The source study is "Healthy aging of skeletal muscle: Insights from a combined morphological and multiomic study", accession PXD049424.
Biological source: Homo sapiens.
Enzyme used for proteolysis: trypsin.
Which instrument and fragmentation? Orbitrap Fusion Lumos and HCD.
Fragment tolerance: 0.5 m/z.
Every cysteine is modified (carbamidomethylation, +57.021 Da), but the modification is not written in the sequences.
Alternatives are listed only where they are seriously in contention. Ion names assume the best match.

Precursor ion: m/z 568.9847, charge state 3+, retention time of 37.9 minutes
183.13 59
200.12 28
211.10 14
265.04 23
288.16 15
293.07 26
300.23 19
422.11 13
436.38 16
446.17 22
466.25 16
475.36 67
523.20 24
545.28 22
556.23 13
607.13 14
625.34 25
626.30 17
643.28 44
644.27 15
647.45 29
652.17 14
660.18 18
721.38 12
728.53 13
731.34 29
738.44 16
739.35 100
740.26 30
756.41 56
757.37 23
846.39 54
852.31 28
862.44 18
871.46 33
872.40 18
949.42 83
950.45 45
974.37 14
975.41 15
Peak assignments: 422.11 y4 | 523.20 y5 +T | 652.17 y6 +E | 739.35 y7 +S | 852.31 y8 +L | 949.42 y9 +P | 475.36 y9++ | 556.23 b5 | 643.28 b6 +S | 756.41 b7 +I | 466.25 y9-H2O++ | 625.34 b6-H2O | 738.44 b7-H2O or y14++ | 644.27 b6 13C | 740.26 y7 13C | 757.37 b7 13C | 950.45 y9 13C
Possible identities:
- KTVNLSIPLSETSSTK 99%
PTMs: none | Chemical formula: C73H129N19O27 | Intensity explained: 54% | Cleavages seen: 8 of 15 | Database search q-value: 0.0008 | Organism: Homo sapiens | Neutral mass: 1703.932 Da | Order taken from the database: K1-L5, S13-K16